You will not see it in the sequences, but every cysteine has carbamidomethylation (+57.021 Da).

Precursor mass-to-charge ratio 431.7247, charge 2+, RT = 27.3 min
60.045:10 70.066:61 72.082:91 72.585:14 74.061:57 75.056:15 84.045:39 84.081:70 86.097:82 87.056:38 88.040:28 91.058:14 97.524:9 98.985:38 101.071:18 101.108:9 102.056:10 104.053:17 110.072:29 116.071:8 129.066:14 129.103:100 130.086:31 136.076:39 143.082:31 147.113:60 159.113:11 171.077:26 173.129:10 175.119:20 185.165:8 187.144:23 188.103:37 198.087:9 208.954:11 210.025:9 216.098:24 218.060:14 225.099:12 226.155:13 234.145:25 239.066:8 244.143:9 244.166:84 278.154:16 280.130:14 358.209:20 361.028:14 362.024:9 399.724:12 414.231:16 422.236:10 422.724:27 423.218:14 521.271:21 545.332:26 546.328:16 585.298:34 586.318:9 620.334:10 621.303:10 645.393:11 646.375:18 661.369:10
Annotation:
70.066  imm(P)
72.082  imm(V)
84.045  imm(Q-NH3)
84.081  imm(K-NH3)
87.056  imm(N)
101.071  a1
101.108  imm(K)
129.103  y1-H2O
130.086  y1-NH3
136.076  imm(Y)
147.113  y1
225.099  b2-H2O
226.155  y2-H2O
244.166  y2
358.209  y3
422.724  p-H2O^2+
521.271  y4
620.334  y5
Best match: QNVYNPK (very strong)
PTMs: none
Monoisotopic mass: 861.4345 Da
Precursor mass error: +0.4 ppm
Matched intensity: 46%
Backbone bonds with an ion: 5 of 6
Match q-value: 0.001
Measured neutral mass: 861.435 Da
Residues the ladder does not order: Q1-N2

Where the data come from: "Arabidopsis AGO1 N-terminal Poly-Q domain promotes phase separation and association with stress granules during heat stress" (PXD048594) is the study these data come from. The sample is from Arabidopsis thaliana. Experimental condition: material: seedlings, GFP immunoprecipitate. Proteolysis was carried out with trypsin. The spectra were recorded on Q Exactive Plus.